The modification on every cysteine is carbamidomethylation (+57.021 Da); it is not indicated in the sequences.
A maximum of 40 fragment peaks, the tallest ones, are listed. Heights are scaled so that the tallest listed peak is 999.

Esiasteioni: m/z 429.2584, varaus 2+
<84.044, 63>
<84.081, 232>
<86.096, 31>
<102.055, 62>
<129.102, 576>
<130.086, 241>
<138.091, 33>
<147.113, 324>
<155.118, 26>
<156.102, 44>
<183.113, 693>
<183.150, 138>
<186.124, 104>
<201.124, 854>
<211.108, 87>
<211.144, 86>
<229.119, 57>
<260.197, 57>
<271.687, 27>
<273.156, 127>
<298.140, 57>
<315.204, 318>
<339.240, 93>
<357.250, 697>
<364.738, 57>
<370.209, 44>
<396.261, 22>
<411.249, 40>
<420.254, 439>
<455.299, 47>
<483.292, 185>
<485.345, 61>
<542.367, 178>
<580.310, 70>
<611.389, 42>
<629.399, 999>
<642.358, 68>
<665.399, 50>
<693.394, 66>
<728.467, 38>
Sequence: EVSGKPIK
Confidence: firm
Molecular formula: C38H68N10O12 | Intensity explained: 84% | Bond coverage: 7 of 7 | Measured neutral mass: 856.502 Da | Order taken from the database: none
Marked peaks:
84.044	Imm-E-H2O
84.081	Imm-K-NH3
86.096	Imm-L/I
102.055	a1
129.102	y1-H2O
130.086	y1-NH3
147.113	y1
183.150	int. PI-CO
186.124	int. GK
201.124	a2
211.108	b2-H2O
211.144	int. PI
229.119	b2
260.197	y2
271.687	y5²⁺
273.156	int. SGK
298.140	b3-H2O
315.204	y6²⁺
339.240	y3-H2O
357.250	y3
364.738	y7²⁺
370.209	int. SGKP
396.261	int. GKPI
420.254	precursor-H2O²⁺
485.345	y4
542.367	y5
580.310	b6-H2O
611.389	y6-H2O
629.399	y6
693.394	b7-H2O
728.467	y7

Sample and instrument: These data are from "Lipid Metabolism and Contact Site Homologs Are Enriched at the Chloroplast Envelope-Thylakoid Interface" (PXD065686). Sample from Lathyrus oleraceus. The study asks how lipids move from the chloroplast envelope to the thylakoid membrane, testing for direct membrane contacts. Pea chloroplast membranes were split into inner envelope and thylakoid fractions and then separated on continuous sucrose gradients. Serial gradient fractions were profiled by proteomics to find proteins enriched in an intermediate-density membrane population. Recorded for this sample: material: chloroplast membrane fraction; extract: sucrose gradient membrane fraction, in-gel tryptic digest. The peptides come from proteins digested with trypsin. Instrument = Orbitrap Eclipse.